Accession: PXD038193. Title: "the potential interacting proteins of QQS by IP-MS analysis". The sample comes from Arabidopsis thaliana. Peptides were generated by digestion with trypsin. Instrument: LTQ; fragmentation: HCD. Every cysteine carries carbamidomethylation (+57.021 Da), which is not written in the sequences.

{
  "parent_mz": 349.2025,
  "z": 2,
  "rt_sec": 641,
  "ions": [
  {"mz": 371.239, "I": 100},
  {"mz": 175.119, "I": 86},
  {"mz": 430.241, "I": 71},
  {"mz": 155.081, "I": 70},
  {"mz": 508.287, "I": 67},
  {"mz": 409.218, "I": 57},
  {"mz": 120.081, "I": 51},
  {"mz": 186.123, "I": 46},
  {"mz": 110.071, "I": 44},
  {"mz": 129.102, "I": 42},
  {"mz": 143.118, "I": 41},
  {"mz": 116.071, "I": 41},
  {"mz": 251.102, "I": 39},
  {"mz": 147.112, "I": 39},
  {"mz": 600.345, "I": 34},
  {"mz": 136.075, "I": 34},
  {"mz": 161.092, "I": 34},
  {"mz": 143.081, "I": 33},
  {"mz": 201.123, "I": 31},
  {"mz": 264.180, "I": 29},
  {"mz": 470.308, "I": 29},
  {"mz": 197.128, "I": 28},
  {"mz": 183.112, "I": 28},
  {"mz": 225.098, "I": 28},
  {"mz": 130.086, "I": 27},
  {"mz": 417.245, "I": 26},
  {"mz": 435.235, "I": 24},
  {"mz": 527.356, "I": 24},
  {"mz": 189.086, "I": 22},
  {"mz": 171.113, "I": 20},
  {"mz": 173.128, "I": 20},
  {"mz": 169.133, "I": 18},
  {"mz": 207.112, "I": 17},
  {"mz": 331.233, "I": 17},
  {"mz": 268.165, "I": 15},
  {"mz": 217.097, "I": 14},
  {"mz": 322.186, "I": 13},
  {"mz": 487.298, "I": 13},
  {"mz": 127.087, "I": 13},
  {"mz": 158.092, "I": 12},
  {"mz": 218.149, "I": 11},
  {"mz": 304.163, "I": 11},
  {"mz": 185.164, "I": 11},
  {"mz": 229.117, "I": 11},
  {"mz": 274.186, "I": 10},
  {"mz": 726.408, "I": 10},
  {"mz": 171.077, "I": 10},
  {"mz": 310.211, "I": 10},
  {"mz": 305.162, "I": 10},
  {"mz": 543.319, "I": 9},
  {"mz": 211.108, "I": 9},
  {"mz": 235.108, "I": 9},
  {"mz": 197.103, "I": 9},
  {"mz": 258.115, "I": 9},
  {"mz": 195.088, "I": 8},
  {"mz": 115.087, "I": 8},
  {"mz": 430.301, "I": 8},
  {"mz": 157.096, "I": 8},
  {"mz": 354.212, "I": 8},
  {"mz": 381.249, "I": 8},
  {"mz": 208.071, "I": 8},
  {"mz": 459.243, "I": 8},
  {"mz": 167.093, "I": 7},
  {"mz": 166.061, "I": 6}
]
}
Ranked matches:
1) PGLPTGR: 0.40
2) PGIPTGR: 0.40
3) IGPPSAR: 0.10
Measured neutral mass: 696.390 Da
Interpreted peaks (best match): 127.087 -> a2 | 155.081 -> b2 | 158.092 -> y1-NH3 | 175.119 -> y1 | 207.112 -> y4-NH3^2 | 268.165 -> b3 | 430.241 -> y4 | 543.319 -> y5 | 600.345 -> y6